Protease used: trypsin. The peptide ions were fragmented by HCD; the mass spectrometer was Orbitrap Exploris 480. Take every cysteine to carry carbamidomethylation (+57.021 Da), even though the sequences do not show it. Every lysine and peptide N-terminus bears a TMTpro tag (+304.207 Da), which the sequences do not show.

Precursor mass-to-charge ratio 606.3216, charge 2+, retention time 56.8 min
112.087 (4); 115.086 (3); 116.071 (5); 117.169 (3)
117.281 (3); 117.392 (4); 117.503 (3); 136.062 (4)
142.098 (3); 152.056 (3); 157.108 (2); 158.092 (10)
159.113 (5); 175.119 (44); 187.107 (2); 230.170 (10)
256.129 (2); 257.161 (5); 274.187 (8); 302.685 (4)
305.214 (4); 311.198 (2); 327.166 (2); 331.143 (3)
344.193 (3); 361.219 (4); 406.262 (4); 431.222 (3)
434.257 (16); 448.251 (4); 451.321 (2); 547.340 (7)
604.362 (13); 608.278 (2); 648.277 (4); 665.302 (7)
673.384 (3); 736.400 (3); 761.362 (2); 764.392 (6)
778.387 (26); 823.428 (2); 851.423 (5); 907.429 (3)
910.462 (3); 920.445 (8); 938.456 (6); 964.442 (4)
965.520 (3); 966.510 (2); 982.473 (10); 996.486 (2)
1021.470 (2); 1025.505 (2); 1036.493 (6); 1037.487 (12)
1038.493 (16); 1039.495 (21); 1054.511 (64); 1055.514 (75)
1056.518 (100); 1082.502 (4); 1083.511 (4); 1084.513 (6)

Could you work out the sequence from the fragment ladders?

Taking the precursor at m/z 606.3216 with its charge of 2+, we get a neutral mass of 1210.629 Da.

y ions, from the C-terminus, starting at water plus a proton (19.018):
y1 175.119: +156.101 = R
y2 274.187: +99.068 = V
y3 361.219: +87.032 = S
y4 448.251: +87.032 = S
y5 608.278: +160.027 = C(+57.02)
y6 665.302: +57.024 = G
y7 778.387: +113.085 = L/I
MH+ minus the last y ion: 433.25 = E with the terminal +304.21

b ladder from the N-terminus, baseline proton = 1.007:
b1 434.257: +433.250 = E with the terminal +304.21
b2 547.340: +113.083 = L/I
b3 604.362: +57.022 = G
b4 764.392: +160.030 = C(+57.02)
b5 851.423: +87.031 = S
b6 938.456: +87.033 = S
Step from the final b ion to the whole peptide (MH+ - H2O): 255.17 = maybe R + V; order not shown

This spectrum was matched to ELGCSSVR, which has a computed mass of 1210.630 Da. The ladders do not distinguish L from I.

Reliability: 0.99
Peak annotations:
R-NH3 immonium 112.087
y1-H2O 157.108
y1-NH3 158.092
y1 175.119
y2-NH3 257.161
y2 274.187
tag ion 305.214
int LGC 331.143
y3-NH3 344.193
y3 361.219
a1 406.262
y4-NH3 431.222
b1 434.257
y4 448.251
b2 547.340
b3 604.362
y5 608.278
y6-NH3 648.277
y6 665.302
a4 736.400
y7-NH3 761.362
b4 764.392
y7 778.387
a5 823.428
b5 851.423
a6 910.462
b6-H2O 920.445
b6 938.456